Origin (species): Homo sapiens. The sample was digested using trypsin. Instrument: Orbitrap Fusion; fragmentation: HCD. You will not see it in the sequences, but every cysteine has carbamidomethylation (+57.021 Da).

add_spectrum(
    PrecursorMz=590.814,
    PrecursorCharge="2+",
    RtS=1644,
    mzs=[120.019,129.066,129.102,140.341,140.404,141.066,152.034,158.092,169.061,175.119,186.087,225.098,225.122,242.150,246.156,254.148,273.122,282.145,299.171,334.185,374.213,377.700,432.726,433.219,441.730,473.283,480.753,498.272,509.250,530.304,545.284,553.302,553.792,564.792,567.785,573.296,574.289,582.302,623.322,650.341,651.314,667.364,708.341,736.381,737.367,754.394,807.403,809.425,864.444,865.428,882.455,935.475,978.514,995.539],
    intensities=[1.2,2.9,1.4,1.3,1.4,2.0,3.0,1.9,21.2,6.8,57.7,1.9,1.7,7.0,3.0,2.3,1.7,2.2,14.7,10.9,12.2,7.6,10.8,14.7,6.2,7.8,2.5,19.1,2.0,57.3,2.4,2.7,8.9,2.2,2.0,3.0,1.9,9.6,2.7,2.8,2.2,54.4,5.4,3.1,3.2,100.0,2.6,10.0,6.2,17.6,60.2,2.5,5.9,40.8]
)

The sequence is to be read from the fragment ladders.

The neutral mass of the precursor (m/z 590.814, 2+) is 1179.613 Da.

We read the y series from the C-terminus, starting from water plus a proton (19.018):
y1 175.119: +156.101 = R
y2 246.156: +71.037 = A
y3 374.213: +128.057 = Q
y4 473.283: +99.070 = V
y5 530.304: +57.021 = G
y6 667.364: +137.060 = H
y7 754.394: +87.030 = S
y8 882.455: +128.061 = Q
y9 995.539: +113.084 = L/I
Going from the last y ion to the whole peptide (MH+): 185.08 = possibly A + N, or G + Q

b ions read from the N-terminal end; the starting point is a proton (1.007):
b2 186.087: +185.080 = possibly A + N, or G + Q
b3 299.171: +113.084 = L/I
b ion 651.314: +352.143 = a gap, not read here
b ion 708.341: +57.027 = G
b ion 807.403: +99.062 = V
b ion 935.475: +128.072 = Q
Subtracting water and the last b ion from MH+: 227.14 = possibly A + R, or L/I + N, or Q + V

That gives [gap 185.080]LQSHGVQAR; these steps do not settle the rest. Each L may be isoleucine.

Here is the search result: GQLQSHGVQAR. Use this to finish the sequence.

185.080 Da is GQ, whose residues add up to 185.080.
Peptide mass: 1179.611 Da (calculated).

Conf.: 99%
Assigned peaks: 158.09 = a2+, 169.06 = b2-NH3+, 175.12 = y1+, 186.09 = b2+, 225.10 = internal SH, 242.15 = internal QL, 246.16 = y2+, 282.15 = b3-NH3+, 299.17 = b3+, 334.19 = y6++, 374.21 = y3+, 377.70 = y7++, 432.73 = y8-H2O++, 433.22 = y8-NH3++, 441.73 = y8++, 473.28 = y4+, 498.27 = y9++, 530.30 = y5+, 553.79 = y10-NH3++, 582.30 = precursor-NH3++, 623.32 = a6+, 650.34 = y6-NH3+, 651.31 = b6+, 667.36 = y6+, 708.34 = b7+, 736.38 = y7-H2O+, 737.37 = y7-NH3+, 754.39 = y7+, 807.40 = b8+, 864.44 = y8-H2O+, 865.43 = y8-NH3+, 882.46 = y8+, 935.48 = b9+, 978.51 = y9-NH3+, 995.54 = y9+